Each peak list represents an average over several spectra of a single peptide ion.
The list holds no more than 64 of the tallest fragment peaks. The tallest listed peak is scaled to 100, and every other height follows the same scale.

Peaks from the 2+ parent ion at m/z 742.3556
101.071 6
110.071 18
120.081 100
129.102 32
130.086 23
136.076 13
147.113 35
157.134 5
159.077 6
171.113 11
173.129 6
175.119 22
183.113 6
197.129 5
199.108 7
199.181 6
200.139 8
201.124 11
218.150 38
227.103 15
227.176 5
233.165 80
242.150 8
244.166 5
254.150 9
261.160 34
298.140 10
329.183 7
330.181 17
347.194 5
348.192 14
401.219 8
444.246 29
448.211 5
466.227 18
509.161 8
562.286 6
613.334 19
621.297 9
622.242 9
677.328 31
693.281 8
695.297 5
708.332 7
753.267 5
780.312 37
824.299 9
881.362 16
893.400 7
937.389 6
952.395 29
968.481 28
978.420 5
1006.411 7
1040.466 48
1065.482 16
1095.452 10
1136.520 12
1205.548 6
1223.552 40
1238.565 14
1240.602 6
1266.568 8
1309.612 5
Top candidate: FLSALAGENDPEAK + a sodium ion in place of a proton (+21.982 Da) (site open)
Confidence in the match: 0.99
Source protein: GMP synthase [glutamine-hydrolyzing] (guaA, P04079); Species: Escherichia coli
Explained peaks: 147.113 (y1) | 218.150 (y2) | 347.194 (y3) | 444.246 (y4) | 881.362 (y8) | 952.395 (y9) | 1065.482 (y10) | 1136.520 (y11) | 1223.552 (y12) | 261.160 (b2) | 348.192 (b3) | 1040.466 (b10) | 1266.568 (b12) | 129.102 (y1-H2O) | 130.086 (y1-NH3) | 200.139 (y2-H2O) | 201.124 (y2-NH3) | 329.183 (y3-H2O) | 1205.548 (y12-H2O) | 330.181 (b3-H2O) | 401.219 (b4-H2O) | 233.165 (a2) | 1238.565 (a12) | 159.077 (internal SA) | 199.108 (internal PE-CO) | 227.103 (internal PE) | 242.150 (internal LAG) | 298.140 (internal PEA) | 120.081 (immonium F)

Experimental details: organism=Escherichia coli. The experiment used HCD for fragmentation.